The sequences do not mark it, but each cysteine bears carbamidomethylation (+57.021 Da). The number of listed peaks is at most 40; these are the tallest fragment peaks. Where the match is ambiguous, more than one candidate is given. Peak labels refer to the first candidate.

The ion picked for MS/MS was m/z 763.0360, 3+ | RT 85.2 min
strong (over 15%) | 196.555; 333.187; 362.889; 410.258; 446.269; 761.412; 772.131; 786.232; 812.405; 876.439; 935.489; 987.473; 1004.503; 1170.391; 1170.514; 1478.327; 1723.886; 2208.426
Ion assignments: 333.19 is y(3); 446.27 is y(4); 761.41 is y(7); 876.44 is y(8); 1004.50 is y(9); 812.41 is b(7); 1170.51 is b(10); 987.47 is y(9)-NH3
Plausible peptides:
1. VDSRPWADQDLQDDTVISAR (high)
Theoretical neutral mass: 2286.0877 Da; Error: -0.6 ppm; Intensity explained: 57%; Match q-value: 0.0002; Source protein: iodotyrosine deiodinase (IYD, A0A671WAA7); Measured neutral mass: 2286.086 Da

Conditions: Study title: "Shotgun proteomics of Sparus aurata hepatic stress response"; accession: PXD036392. Organism(s): Sparus aurata. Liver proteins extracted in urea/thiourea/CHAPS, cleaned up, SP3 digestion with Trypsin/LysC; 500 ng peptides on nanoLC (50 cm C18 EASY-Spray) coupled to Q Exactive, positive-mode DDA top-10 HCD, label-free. The protein sample was treated with trypsin for digestion. Measured on Q Exactive.